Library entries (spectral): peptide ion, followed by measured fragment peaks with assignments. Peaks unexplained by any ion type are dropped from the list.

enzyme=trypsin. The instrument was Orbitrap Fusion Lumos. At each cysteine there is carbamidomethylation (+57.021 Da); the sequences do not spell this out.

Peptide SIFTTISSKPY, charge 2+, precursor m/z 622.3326
• [173.128]=100 [a2]
• [187.144]=10 [internal TI-CO]
• [201.123]=65 [b2]
• [215.139]=14 [internal TI]
• [221.128]=13 [internal FT-CO]
• [249.123]=17 [internal FT]
• [279.134]=80 [y2]
• [303.167]=36 [internal SSK]
• [348.192]=18 [b3]
• [407.227]=17 [y3]
• [416.251]=10 [internal ISSK]
• [449.240]=8 [b4]
• [494.260]=16 [y4]
• [532.274]=28 [b5-H2O]
• [550.286]=8 [b5]
• [581.291]=72 [y5]
• [613.319]=19 [p-H2O²⁺]
• [694.374]=48 [y6]
• [777.410]=38 [y7-H2O]
• [795.426]=60 [y7]
• [896.465]=53 [y8]
• [1025.518]=41 [y9-H2O]
• [1043.535]=55 [y9]
Match probability: 99%

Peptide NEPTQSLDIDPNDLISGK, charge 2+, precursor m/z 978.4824
• [204.134]=6 [y2]
• [216.098]=12 [a2]
• [244.093]=10 [b2]
• [291.166]=32 [y3]
• [309.156]=16 [internal PTQ-H2O]
• [327.130]=21 [internal DPN]
• [327.168]=13 [internal PTQ]
• [341.146]=7 [b3]
• [404.250]=14 [y4]
• [414.198]=9 [internal PTQS]
• [440.214]=25 [internal IDPN]
• [442.158]=9 [internal DPND]
• [517.333]=12 [y5]
• [553.297]=10 [internal PNDLI]
• [632.362]=6 [y6]
• [640.330]=6 [internal PNDLIS]
• [642.309]=14 [internal PTQSLD]
• [825.442]=6 [y8-H2O]
• [843.457]=100 [y8]
• [958.484]=23 [y9]
• [1071.566]=17 [y10]
• [1186.593]=38 [y11]
• [1299.678]=14 [y12]
• [1386.719]=22 [y13]
Match probability: 99%

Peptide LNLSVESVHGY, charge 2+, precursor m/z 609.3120
• [136.076]=32 [imm(Y)]
• [200.139]=20 [a2]
• [211.107]=23 [b2-NH3]
• [228.134]=100 [b2]
• [376.161]=84 [y3]
• [411.220]=7 [b4-NH3]
• [475.226]=9 [y4]
• [562.258]=18 [y5]
• [691.307]=25 [y6]
• [790.372]=21 [y7]
• [859.382]=13 [y8-H2O]
• [877.407]=56 [y8]
• [990.486]=27 [y9]
• [1217.606]=74 [p]
Match probability: 99%

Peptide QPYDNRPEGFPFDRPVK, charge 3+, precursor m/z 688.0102
• [169.134]=5 [internal PV-CO]
• [197.128]=5 [internal PV]
• [208.108]=16 [b2-H2O]
• [209.092]=7 [b2-NH3]
• [343.235]=4 [y3]
• [486.199]=12 [b4-H2O]
• [499.336]=18 [y4]
• [516.256]=6 [internal PFDR]
• [614.361]=10 [y5]
• [757.329]=12 [b6-NH3]
• [761.430]=32 [y6]
• [841.456]=5 [y7-NH3]
• [858.483]=100 [y7]
• [983.417]=9 [b8-NH3]
• [1040.443]=41 [b9-NH3]
• [1062.567]=11 [y9]
• [1186.524]=5 [b10-H2O]
• [1187.513]=20 [b10-NH3]
• [1288.668]=13 [y11]
• [1541.786]=11 [y13-NH3]
• [1558.811]=55 [y13]
• [1656.808]=4 [y14-NH3]
• [1673.842]=18 [y14]
• [1701.785]=7 [b14-H2O]
• [1816.835]=5 [b15]
• [1836.900]=67 [y15]
• [1915.908]=57 [b16]
• [1933.955]=13 [y16]
Match probability: 99%